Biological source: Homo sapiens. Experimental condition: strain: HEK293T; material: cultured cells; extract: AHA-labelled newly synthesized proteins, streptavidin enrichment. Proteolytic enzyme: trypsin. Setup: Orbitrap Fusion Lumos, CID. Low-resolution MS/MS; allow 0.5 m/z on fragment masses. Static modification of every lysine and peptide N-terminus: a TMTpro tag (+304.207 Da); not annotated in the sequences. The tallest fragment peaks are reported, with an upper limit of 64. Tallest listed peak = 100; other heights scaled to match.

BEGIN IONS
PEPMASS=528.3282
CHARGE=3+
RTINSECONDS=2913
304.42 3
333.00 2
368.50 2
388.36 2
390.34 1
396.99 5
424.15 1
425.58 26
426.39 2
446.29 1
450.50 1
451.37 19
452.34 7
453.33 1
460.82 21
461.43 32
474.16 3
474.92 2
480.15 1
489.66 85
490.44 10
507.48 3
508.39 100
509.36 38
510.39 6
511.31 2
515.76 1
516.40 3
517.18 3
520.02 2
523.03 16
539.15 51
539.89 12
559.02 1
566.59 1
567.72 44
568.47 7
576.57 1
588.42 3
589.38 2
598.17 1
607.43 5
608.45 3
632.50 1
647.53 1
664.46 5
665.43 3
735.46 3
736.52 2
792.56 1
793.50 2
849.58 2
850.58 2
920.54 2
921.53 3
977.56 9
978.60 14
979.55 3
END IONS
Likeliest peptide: M[+15.9949]ALVIQVGK (80%)
Fragment ions: 508.39 y(2), 509.36 y(2) M+1, 451.37 y(1), 607.43 y(3), 304.42 y(3)^2